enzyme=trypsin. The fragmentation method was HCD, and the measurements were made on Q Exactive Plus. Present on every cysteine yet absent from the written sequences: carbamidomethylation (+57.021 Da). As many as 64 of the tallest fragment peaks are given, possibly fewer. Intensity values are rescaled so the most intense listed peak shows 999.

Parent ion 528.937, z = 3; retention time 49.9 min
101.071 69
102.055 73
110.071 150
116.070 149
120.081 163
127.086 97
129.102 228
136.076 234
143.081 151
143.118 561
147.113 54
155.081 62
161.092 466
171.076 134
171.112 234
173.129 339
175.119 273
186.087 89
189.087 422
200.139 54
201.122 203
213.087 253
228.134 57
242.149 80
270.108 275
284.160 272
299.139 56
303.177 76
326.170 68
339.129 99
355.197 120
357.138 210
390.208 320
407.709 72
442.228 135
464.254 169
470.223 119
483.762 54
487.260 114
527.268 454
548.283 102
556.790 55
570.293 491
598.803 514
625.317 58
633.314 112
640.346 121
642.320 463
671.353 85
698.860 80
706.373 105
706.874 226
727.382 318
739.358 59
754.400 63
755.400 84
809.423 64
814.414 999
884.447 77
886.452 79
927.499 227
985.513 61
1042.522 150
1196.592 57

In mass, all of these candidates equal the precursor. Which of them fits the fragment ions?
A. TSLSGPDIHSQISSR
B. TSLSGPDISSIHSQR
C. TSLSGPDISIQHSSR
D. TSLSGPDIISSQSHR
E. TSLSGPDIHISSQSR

Option B: TSLSGPDISSIHSQR.

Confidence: confident, 99%
Fragment annotation: immonium Q at 101.071, immonium H at 110.071, internal GP-CO at 127.086, internal GP at 155.081, a2 at 161.092, b2-H2O at 171.076, internal SL-CO at 173.129, y1 at 175.119, b2 at 189.087, internal SL at 201.122, internal PD at 213.087, internal GPD at 270.108, b3-H2O at 284.160, y2 at 303.177, internal PDI at 326.170, internal LSGP at 355.197, internal SGPD at 357.138, y3 at 390.208, y7(2+) at 407.709, y8(2+) at 464.254, y4 at 527.268, y10(2+) at 570.293, y11(2+) at 598.803, y12-H2O(2+) at 633.314, y5 at 640.346, y12(2+) at 642.320, y13(2+) at 698.860, y6 at 727.382, y7 at 814.414, y8 at 927.499, y9 at 1042.522, y11 at 1196.592